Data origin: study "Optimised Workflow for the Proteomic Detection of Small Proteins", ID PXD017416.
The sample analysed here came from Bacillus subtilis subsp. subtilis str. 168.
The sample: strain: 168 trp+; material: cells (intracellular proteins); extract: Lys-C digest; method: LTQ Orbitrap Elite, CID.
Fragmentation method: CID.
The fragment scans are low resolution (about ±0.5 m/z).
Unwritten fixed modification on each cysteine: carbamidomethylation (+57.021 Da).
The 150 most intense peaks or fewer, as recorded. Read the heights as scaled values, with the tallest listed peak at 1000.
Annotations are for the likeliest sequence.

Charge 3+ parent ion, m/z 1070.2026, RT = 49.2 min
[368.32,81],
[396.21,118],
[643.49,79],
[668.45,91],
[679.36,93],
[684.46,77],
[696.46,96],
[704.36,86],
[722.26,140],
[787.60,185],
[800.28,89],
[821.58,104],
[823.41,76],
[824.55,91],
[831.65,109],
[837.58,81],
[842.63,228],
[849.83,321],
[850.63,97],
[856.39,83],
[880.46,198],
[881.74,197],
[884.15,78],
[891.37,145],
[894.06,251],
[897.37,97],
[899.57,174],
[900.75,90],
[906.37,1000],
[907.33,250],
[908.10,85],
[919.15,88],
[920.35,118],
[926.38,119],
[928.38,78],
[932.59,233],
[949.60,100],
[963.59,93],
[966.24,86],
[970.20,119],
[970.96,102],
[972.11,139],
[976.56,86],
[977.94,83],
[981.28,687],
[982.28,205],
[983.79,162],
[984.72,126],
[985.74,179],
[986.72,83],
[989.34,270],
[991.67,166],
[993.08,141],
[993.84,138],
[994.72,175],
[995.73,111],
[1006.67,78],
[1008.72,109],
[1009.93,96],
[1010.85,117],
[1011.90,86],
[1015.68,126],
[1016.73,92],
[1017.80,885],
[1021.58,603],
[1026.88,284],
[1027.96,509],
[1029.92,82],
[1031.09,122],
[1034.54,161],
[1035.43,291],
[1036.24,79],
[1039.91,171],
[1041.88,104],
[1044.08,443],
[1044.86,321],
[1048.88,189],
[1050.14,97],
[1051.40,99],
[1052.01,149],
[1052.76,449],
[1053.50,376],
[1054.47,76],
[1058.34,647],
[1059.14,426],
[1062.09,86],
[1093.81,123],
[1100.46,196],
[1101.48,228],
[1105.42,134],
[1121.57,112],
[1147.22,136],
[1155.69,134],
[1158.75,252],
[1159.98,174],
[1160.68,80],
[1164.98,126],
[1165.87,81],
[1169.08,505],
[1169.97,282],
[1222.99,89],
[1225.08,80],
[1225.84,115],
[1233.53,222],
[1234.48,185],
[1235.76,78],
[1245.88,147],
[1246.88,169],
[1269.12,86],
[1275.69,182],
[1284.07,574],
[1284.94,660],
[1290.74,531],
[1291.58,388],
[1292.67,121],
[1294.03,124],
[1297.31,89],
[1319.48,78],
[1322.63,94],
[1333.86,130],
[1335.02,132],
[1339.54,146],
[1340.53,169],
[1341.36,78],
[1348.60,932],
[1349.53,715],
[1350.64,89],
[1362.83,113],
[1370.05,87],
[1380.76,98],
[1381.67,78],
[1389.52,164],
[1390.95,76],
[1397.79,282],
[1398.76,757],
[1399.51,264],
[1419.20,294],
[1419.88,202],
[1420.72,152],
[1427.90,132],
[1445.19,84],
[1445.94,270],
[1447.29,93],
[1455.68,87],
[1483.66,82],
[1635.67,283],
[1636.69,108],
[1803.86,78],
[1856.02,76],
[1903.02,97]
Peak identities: 396.21 = b4-H2O+; 684.46 = y5+; 849.83 = b15++ or y14++; 880.46 = y7+; 906.37 = y15++; 928.38 = b16++; 1044.08 = y17++; 1058.34 = b18++; 1164.98 = b20++; 1169.08 = y19++; 1233.53 = y20++; 1284.07 = y21++; 1348.60 = y22++
Sequence: ENGLVETEHICDITSRFIVN[+0.9840]PVSYRMK
Estimated confidence: 0.30
Lower-ranked matches: other - 0.70
Neutral mass: 3207.586 Da